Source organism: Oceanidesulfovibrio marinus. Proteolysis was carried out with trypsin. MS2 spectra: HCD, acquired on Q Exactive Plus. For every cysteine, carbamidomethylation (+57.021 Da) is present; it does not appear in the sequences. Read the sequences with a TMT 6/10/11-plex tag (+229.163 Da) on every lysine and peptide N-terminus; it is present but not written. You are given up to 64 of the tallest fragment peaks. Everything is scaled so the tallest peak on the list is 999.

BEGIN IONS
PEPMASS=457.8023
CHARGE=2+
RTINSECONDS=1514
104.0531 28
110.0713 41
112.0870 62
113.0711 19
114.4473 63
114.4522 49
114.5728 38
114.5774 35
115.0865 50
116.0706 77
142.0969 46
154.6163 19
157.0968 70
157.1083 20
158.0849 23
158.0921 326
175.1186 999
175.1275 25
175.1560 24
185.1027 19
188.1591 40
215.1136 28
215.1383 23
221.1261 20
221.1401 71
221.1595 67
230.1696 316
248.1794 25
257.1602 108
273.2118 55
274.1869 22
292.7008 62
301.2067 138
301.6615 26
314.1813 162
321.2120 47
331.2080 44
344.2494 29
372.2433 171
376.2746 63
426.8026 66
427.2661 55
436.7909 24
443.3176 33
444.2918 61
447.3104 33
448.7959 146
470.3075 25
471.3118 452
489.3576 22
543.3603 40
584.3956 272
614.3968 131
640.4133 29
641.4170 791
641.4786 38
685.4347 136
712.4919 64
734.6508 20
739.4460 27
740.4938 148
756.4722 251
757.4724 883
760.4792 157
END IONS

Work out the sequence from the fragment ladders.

The 2+ precursor ion, m/z 457.8023, has neutral mass 913.590 Da.

We read the y series from the C-terminus, starting from water plus a proton (19.018):
y1 175.1186: +156.1008 = R
y2 274.1869: +99.0683 = V
y3 331.2080: +57.0211 = G
y4 444.2918: +113.0838 = L/I
y5 543.3603: +99.0685 = V
y6 614.3968: +71.0365 = A
From the last y ion up to MH+: 300.20 = A with the terminal +229.16

b ladder from the N-terminus, baseline proton = 1.007:
b1 301.2067: +300.1994 = A with the terminal +229.16
b2 372.2433: +71.0366 = A
b3 471.3118: +99.0685 = V
b4 584.3956: +113.0838 = L/I
b5 641.4170: +57.0214 = G
MH+ - H2O - last b ion: 255.17 = a gap (could be R + V, in either order)

It matches AAVLGVR, which is 913.591 Da by calculation. Note that the steps do not separate L from I.

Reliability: 0.99
Fragment matches: 175.1186 (y1+) | 641.4170 (b5+) | 471.3118 (b3+) | 158.0921 (y1-NH3+) | 230.1696 (cleaved tag) | 584.3956 (b4+) | 372.2433 (b2+) | 314.1813 (y3-NH3+) | 448.7959 (parent-H2O++) | 301.2067 (b1+) | 614.3968 (y6+) | 257.1602 (y2-NH3+) | 157.0968 (int GV) | 112.0870 (immonium R-NH3) | 444.2918 (y4+) | 273.2118 (a1+) | 427.2661 (y4-NH3+) | 331.2080 (y3+) | 543.3603 (y5+) | 443.3176 (a3+) | 344.2494 (a2+) | 274.1869 (y2+) | 157.1083 (y1-H2O+)